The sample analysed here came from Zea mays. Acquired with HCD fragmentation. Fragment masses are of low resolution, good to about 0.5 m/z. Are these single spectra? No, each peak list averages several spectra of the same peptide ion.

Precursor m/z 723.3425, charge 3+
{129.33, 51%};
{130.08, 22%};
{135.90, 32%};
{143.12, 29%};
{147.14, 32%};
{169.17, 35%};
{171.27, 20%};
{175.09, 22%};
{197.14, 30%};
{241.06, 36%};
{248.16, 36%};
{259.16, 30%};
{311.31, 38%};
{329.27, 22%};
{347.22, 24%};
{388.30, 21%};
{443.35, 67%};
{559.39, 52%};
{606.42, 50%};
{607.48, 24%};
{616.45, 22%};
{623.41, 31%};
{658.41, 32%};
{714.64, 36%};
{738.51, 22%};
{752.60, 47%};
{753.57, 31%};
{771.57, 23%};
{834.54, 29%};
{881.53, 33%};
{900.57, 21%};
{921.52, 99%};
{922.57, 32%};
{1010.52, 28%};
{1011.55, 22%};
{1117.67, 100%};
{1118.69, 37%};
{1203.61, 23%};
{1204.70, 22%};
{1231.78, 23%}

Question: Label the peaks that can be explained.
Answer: y1 +K 147.14 | y2 +T 248.16 | y3 +V 347.22 | y5 +FE 623.41 | y6 +E 752.60 | y7 +E 881.53 | y8 +E 1010.52 | b2 +AV 171.27 | b6 658.41 | b7 +L 771.57 | b8 +E 900.57 | y1-NH3 130.08 | y3-H2O 329.27 | a2 143.12

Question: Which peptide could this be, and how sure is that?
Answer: AVTKEELEEEEEEFEVTK (confident, 99%)